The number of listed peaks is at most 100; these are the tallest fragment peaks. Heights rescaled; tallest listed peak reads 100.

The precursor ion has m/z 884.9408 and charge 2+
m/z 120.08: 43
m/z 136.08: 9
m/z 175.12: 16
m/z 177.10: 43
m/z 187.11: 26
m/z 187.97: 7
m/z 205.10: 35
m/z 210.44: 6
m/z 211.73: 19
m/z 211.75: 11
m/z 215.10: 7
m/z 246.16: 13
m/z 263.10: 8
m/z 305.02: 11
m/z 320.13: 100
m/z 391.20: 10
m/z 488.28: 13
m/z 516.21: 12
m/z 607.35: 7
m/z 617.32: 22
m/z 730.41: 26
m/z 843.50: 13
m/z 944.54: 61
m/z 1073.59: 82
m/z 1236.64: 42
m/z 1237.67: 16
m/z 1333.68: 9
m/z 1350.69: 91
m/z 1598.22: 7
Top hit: GFDVNYETLIEEIAR (0.99)
Precursor error: -0.5 ppm
Bond coverage: 12 of 14
Stretches of unproven order: G1-F2, E12-I13
Peak annotations: b3 at 320.13; y11 at 1350.69; y9 at 1073.59; y8 at 944.54; a2 at 177.10; immonium F at 120.08; y10 at 1236.64; b2 at 205.10; y6 at 730.41; DV-28 internal at 187.11; y5 at 617.32; y1 at 175.12; y7 at 843.50; y2 at 246.16; y4 at 488.28; b5-17 at 516.21; immonium Y at 136.08; y11-17 at 1333.68; FD internal at 263.10; DV internal at 215.10

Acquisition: Species of origin: Bacillus subtilis subsp. subtilis str. 168. The sample: strain: 168. The peptides come from proteins digested with trypsin. The spectra were recorded on Q Exactive.